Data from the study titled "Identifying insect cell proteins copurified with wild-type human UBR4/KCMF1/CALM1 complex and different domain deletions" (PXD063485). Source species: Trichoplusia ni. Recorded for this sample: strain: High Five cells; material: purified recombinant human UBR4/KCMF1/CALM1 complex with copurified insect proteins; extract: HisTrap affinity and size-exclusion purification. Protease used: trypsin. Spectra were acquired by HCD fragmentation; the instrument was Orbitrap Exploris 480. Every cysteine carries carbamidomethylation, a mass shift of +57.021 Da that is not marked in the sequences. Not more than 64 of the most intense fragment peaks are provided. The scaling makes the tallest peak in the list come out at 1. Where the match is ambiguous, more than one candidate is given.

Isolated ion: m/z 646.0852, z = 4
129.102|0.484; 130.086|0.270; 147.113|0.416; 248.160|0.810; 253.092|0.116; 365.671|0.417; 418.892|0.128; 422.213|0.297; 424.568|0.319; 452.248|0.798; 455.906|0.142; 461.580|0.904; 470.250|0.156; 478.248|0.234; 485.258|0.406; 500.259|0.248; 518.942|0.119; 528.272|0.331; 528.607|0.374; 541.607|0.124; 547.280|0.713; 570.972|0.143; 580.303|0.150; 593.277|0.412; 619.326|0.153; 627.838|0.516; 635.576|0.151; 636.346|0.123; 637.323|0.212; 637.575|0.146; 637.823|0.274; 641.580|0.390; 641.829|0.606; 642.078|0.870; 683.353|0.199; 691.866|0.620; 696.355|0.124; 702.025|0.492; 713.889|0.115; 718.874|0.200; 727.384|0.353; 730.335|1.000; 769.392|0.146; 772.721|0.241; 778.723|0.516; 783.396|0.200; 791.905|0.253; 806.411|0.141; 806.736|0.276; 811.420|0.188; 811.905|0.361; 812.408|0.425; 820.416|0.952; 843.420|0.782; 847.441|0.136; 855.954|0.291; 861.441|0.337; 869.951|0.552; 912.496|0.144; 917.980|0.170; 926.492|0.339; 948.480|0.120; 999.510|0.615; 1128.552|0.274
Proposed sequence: QRRERVEVSNQAEGVLHDTETK (confidence 99%)
PTMs: none | Calculated mass: 2580.3004 Da | Explained intensity: 79% | Bond coverage: 11 of 21 | Organism: Trichoplusia ni | Order not shown by the fragments: Q1-N10, T19-E20
Matched peaks:
129.10,y1-H2O
130.09,y1-NH3
147.11,y1
248.16,y2
253.09,internal HD
365.67,y6^2
418.89,b10^3
422.21,y7^2
461.58,b11^3
478.25,y4
485.26,b12^3
500.26,y9^2
528.27,b13^3
528.61,b13^3 13C
547.28,b14^3
580.30,b15^3
593.28,y5
619.33,b10-NH3^2
627.84,b10^2
641.58,prec-H2O^4
641.83,prec-NH3^4
642.08,prec-NH3^4 13C
683.35,b11-NH3^2
691.87,b11^2
702.03,b18^3
718.87,b12-NH3^2
727.38,b12^2
730.34,y6
778.72,b20^3
783.40,b13-NH3^2
791.91,b13^2
811.91,b14-NH3^2
812.41,b21^3
820.42,b14^2
843.42,y7
861.44,b15-NH3^2
869.95,b15^2
917.98,b16-NH3^2
926.49,b16^2
999.51,y9
1128.55,y10